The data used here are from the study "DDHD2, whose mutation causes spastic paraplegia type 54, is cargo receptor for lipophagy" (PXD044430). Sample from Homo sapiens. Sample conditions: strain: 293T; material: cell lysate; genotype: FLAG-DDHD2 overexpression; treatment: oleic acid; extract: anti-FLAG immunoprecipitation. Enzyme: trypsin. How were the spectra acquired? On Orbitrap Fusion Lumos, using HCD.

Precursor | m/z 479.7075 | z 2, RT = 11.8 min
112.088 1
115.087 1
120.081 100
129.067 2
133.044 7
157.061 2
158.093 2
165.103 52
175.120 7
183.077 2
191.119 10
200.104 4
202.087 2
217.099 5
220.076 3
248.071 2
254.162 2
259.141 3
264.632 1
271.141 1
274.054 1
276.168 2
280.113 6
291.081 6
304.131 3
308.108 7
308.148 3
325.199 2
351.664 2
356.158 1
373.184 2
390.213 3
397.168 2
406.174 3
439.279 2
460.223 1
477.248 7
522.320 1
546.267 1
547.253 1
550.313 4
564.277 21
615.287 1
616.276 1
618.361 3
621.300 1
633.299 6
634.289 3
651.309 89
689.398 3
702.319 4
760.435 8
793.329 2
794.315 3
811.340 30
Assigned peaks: imm R-NH3 = 112.09, imm F = 120.08, imm C(cam) = 133.04, y(1)-NH3 = 158.09, y(1) = 175.12, int. C(cam)S-CO = 220.08, int. C(cam)S = 248.07, y(2)-NH3 = 259.14, y(2) = 276.17, a(2) = 280.11, b(2) = 308.11, y(3)-NH3 = 373.18, y(3) = 390.21, y(7)-H2O²⁺ = 397.17, y(7)²⁺ = 406.17, y(4) = 477.25, y(5)-H2O = 546.27, y(5)-NH3 = 547.25, y(5) = 564.28, y(6)-H2O = 633.30, y(6)-NH3 = 634.29, y(6) = 651.31, y(7)-H2O = 793.33, y(7)-NH3 = 794.32, y(7) = 811.34
Candidates, best first: {"FC(cam)SSSNTR": "high, 99%"}
Modifications: carbamidomethylation on C2
Molecular formula: C37H59N13O15S
Precursor error: +3.1 ppm
Bond coverage: 7 of 7
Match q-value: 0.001
Source protein: Triacylglycerol hydrolase DDHD2 (DDHD2, O94830)
Protein positions: 469-476
Protein's organism: Homo sapiens
Measured neutral mass: 957.400 Da
Specificity: one end was not made by the enzyme